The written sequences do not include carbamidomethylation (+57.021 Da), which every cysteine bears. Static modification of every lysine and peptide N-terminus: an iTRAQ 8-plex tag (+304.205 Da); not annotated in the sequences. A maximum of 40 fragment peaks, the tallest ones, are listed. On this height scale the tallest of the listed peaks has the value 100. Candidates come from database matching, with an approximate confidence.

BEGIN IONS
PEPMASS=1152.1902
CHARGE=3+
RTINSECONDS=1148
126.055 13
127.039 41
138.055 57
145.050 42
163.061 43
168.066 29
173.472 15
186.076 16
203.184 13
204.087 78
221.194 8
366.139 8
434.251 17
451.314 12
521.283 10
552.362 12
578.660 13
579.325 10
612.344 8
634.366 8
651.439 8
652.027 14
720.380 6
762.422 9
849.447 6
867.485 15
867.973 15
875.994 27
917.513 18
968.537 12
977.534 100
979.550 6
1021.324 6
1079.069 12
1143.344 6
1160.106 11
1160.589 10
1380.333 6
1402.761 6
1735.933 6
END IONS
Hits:
- ESLQSHN(+1702.58)VTK isolated at M+1, 90%
PTMs: an N-glycan of composition HexNAc2Hex8 on N7; Formula: C125[13C]14H233N23[15N]2O74; Monoisotopic mass: 3452.5648 Da; Share of listed intensity explained: 56%; Protein match: Triadin (TRDN, A0A4X1TLS9); Residues: 640-649; Protein's organism: Sus scrofa; Observed mass: 3453.549 Da (M+1 peak); Residues the ladder does not order: H6-V8
Fragment annotation:
451.314	y1
552.362	y2
434.251	b1
521.283	b2
634.366	b3
762.422	b4
849.447	b5
138.055	HexNAc fragment oxonium
168.066	HexNAc-2H2O oxonium
186.076	HexNAc-H2O oxonium
204.087	HexNAc oxonium
366.139	HexHexNAc oxonium
652.027	Y1^3+
875.994	Y0^2+
977.534	Y1^2+
1079.069	Y2^2+

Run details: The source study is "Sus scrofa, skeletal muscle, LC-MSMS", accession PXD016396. Sample origin: Sus scrofa domesticus. Conditions of this sample: run type: fraction series; strain: Duroc x Landrace x Large White crossbred; material: longissimus dorsi skeletal muscle; multiplexed diets: control (1.31% lysine), lysine deficiency (0.83% lysine), lysine rescue, pooled reference; fraction: 10. The digesting enzyme was trypsin. Instrument used: Orbitrap Fusion. Fragmentation used: HCD.